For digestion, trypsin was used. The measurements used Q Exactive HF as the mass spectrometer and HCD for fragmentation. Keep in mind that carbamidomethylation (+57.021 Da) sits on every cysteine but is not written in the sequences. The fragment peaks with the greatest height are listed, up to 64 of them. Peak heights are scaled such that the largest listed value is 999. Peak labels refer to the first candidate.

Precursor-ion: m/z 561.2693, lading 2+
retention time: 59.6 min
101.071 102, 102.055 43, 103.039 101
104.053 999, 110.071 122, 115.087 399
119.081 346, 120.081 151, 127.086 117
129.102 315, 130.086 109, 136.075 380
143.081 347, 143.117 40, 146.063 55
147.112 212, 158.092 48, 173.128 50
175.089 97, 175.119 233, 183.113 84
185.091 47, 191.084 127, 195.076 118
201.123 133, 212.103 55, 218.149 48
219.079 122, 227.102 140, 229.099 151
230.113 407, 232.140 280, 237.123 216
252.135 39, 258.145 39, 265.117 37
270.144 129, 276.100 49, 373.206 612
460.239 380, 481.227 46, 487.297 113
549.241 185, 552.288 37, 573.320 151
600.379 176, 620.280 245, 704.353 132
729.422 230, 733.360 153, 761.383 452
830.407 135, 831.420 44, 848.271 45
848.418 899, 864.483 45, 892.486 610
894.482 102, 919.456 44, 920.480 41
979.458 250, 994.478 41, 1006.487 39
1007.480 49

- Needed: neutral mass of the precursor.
  Applying (m/z − 1.00728) × 2 yields 1120.524 Da.

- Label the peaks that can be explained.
  147.11 [y1 +K], 373.21 [y3 +PE], 460.24 [y4 +S], 573.32 [y5 +L], 761.38 [y7 +GM], 848.42 [y8 +S], 979.46 [y9 +M], 143.08 [b2 +AA], 129.10 [y1-H2O], 130.09 [y1-NH3], 258.15 [y2-H2O], 830.41 [y8-H2O], 481.23 [y9-H2O++], 115.09 [a2], 173.13 [internal-LS-CO], 183.11 [internal-LS-H2O], 185.09 [internal-SP], 191.08 [internal-MS-CO], 201.12 [internal-LS], 219.08 [internal-MS], 227.10 [internal-PE], 276.10 [internal-MSG], 102.06 [imm. E], 104.05 [imm. M]

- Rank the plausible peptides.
  AAMSGMLSPEK
Probability correct: 99%

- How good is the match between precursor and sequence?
  Compared with the calculated m/z (561.2701), the error amounts to -1.4 ppm.

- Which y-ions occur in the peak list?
  y1, y3, y4, y5, y7, y8 and y9.

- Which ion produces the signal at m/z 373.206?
  m/z 373.206 is identified as y3, representing the last 3 residues (PEK), charge 1+.